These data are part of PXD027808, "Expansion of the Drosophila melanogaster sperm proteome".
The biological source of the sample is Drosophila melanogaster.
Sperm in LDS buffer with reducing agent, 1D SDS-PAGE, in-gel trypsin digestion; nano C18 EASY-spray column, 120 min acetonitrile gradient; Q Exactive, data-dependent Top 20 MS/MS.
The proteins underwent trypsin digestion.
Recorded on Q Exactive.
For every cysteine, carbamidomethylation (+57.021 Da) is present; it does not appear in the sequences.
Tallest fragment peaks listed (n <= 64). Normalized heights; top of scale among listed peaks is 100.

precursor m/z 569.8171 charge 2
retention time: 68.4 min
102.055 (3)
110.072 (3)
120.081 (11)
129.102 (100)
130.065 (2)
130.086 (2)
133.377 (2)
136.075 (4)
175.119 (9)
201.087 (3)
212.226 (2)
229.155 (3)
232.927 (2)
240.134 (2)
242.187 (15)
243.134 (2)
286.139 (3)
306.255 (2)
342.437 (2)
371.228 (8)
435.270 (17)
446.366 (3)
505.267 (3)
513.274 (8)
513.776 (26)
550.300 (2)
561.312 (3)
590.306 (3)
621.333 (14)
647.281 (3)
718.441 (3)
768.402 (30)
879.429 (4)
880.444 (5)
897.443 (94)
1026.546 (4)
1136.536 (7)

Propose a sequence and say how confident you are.
* IKEFADFLR (prob. 0.99)

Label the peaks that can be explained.
175.119 y1+, 435.270 y3+, 550.300 y4+, 621.333 y5+, 768.402 y6+, 897.443 y7+, 513.274 y8++, 242.187 b2+, 371.228 b3+, 879.429 y7-H2O+, 102.055 imm. E, 120.081 imm. F

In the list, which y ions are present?
y1, y3, y4, y5, y6, y7 and y8.

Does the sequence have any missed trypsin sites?
The enzyme failed to cut after K2, giving a count of 1.

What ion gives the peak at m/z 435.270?
That's y3+ at m/z 435.270, in other words the last 3 residues (FLR), charge 1+.

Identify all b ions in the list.
b2 and b3.